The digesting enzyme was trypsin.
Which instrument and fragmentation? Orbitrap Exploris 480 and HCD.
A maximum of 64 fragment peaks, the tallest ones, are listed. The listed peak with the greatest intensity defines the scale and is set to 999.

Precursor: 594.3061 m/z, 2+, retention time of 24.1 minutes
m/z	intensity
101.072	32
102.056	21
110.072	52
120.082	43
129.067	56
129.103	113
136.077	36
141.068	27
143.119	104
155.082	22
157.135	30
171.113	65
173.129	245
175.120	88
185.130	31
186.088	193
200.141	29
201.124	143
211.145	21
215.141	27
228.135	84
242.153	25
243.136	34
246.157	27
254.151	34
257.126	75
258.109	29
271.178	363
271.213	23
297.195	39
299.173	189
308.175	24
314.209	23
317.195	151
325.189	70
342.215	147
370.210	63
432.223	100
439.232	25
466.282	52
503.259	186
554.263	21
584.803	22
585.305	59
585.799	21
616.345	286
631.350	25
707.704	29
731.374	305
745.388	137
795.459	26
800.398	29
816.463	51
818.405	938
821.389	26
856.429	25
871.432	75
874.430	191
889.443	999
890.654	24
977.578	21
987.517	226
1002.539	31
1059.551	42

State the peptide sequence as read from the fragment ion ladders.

The precursor sits at m/z 594.3061 with charge 2+, so the neutral mass is 1186.598 Da.

y ladder (C-terminus first), start = water + proton (19.018):
y1 175.120: +156.102 = R
y2 246.157: +71.037 = A
y3 317.195: +71.038 = A
y4 432.223: +115.028 = D
y5 503.259: +71.036 = A
y6 616.345: +113.086 = L/I
y7 731.374: +115.029 = D
y8 818.405: +87.031 = S
y9 889.443: +71.038 = A
y11 1059.551: +170.108 = possibly A + V, or G + L/I
Last y ion to MH+: 128.05 = possibly Q, or A + G

b series | from N-terminus | start H+ (1.007):
b ion 129.067: +128.060 = possibly Q, or A + G
b ion 186.088: +57.021 = G
b ion 299.173: +113.085 = L/I
b ion 370.210: +71.037 = A

Reading, N- to C-terminus: [128.060]GLASDLADAAR (unresolved stretches are given as masses). Mass does not tell L from I, so L stands for either.

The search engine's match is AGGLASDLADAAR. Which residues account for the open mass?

AG accounts for the 128.060 gap (calc. 128.059).
Peptide mass: 1186.594 Da (calculated).

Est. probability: 0.99
Matched peaks:
ion	m/z
y1	175.120
y2	246.157
y3	317.195
y4	432.223
y5	503.259
y6	616.345
y7	731.374
y8	818.405
y9	889.443
y11	1059.551
b2	129.067
b3	186.088
b4	299.173
b5	370.210
y8-H2O	800.398
b6-H2O	439.232
b7-H2O	554.263
a2	101.072
a4	271.178
a5	342.215
precursor-H2O 2+	585.305
precursor-NH3 2+	585.799
GL-CO internal	143.119
LA-CO internal	157.135
GL internal	171.113
LA internal	185.130
GGL internal	228.135
GLA internal	242.153
ADA internal	258.109